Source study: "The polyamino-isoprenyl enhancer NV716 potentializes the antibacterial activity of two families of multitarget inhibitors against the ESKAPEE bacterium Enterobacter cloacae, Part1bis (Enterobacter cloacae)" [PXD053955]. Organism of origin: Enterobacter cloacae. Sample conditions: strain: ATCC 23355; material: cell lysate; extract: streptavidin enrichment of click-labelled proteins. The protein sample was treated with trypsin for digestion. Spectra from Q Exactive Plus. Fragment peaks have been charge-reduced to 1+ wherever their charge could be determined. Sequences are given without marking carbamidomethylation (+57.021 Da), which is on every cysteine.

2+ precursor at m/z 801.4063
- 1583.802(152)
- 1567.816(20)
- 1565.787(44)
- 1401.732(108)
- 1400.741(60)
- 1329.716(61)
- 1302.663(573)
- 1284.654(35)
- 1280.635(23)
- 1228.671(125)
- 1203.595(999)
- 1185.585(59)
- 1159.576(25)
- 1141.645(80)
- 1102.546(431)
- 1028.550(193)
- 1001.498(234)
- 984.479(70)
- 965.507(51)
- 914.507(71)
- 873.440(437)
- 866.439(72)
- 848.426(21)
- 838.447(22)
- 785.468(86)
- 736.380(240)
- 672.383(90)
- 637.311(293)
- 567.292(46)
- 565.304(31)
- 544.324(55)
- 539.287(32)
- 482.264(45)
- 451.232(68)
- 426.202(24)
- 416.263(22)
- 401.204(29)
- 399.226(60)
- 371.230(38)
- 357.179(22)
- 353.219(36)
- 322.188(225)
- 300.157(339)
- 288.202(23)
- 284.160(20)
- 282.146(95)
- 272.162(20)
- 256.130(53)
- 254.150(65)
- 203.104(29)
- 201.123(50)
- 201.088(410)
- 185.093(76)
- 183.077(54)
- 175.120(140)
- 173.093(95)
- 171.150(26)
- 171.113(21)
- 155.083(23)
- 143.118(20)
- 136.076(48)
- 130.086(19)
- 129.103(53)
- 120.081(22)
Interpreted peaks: 175.120 = y1 | 322.188 = y2 | 451.232 = y3 | 637.311 = y4 | 736.380 = y5 | 873.440 = y6 | 1001.498 = y7 | 1102.546 = y8 | 1203.595 = y9 | 1302.663 = y10 | 1401.732 = y11 | 201.088 = b2 | 300.157 = b3 | 399.226 = b4 | 866.439 = b8 | 965.507 = b9 | 1280.635 = b11 | 984.479 = y7-NH3 | 1185.585 = y9-H2O | 1284.654 = y10-H2O | 183.077 = b2-H2O | 282.146 = b3-H2O | 482.264 = b5-H2O | 848.426 = b8-H2O | 567.292 = b10-H2O 2+ | 173.093 = a2 | 272.162 = a3 | 371.230 = a4 | 838.447 = a8 | 143.118 = internal AV-CO | 171.113 = internal AV | 185.093 = internal TT-H2O | 201.123 = internal VT | 203.104 = internal TT | 120.081 = immonium F
Top hit: EAVVTTQHVWEFR
Confidence in the match: confident, 99%
Error: -1.1 ppm
Intensity explained: 78%
Backbone bonds with an ion: 11 of 12
Source protein: Beta-galactosidase (lacZ, A0A7H8UJY5)
Neutral mass: 1600.798 Da
Residues whose order the peaks leave open: E1-A2